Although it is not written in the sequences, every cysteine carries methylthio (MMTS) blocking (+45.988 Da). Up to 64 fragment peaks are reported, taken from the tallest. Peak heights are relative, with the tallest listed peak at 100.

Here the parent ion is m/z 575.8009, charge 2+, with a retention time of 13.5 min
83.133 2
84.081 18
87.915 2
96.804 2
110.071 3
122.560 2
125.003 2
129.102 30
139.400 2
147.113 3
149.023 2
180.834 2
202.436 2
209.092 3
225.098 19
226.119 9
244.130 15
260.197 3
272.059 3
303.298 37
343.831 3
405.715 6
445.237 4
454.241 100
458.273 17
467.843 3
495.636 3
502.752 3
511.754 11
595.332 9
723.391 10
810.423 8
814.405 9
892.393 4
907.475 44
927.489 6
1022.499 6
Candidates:
1) KDPSGAHPSVR [99%]
Mods: none; Elemental formula: C48H79N17O16; Calculated monoisotopic mass: 1149.5891 Da; Intensity explained: 64%; Bond coverage: 6 of 10; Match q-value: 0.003; Organism: Mus musculus; Cleavage: one end was not made by the enzyme
Fragment matches: K-NH3 immonium 84.081, H immonium 110.071, b2-H2O 226.119, b2 244.130, y8^2 405.715, y9-H2O^2 445.237, y9^2 454.241, y4 458.273, y10-H2O^2 502.752, y10^2 511.754, y5 595.332, y7 723.391, y8 810.423, y9 907.475, y10 1022.499

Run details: The biological material was derived from Mus musculus. The sample: strain: TSGFP trophoblast stem cell line; material: trophoblast stem cells; genotype: Tbl1x-3xFlag overexpression; treatment: PD0325901; dose: 3 µM; extract: anti-FLAG co-immunoprecipitation of nuclear extract, on-bead digest; method: Q Exactive HF. Proteolysis: trypsin. Fragmentation | HCD.